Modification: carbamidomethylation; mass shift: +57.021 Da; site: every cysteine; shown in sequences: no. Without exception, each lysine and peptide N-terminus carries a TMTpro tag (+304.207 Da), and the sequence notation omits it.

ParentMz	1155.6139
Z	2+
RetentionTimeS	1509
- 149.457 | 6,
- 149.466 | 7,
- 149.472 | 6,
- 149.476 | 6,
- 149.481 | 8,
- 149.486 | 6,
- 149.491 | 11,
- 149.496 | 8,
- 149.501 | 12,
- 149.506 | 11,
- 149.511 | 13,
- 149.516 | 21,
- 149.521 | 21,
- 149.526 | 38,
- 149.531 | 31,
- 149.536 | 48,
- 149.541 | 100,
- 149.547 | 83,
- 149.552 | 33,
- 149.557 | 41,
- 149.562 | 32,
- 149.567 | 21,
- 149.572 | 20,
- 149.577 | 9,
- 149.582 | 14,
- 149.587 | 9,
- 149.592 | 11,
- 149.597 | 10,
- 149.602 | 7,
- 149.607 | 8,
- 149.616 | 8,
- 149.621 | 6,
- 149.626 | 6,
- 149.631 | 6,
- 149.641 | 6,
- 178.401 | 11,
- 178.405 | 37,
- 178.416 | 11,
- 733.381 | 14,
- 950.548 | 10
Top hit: QNADPQAVTMPATETK
Match confidence: low
Alternatives: none
Ions assigned: 733.381 (b4), 950.548 (y6)

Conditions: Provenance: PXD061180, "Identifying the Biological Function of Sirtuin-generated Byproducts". The sample originates from Homo sapiens. Experimental condition: strain: HCT116; material: cell lysate; extract: soluble fraction after 48-58 °C heat gradient; multiplexed treatments: water control, O-acetyl-ADP-ribose, ADP-ribose, nicotinamide, NAD, AMP (1 mM each). Protein digestion was performed with trypsin. Instrument = Orbitrap Fusion Lumos; fragmentation = HCD.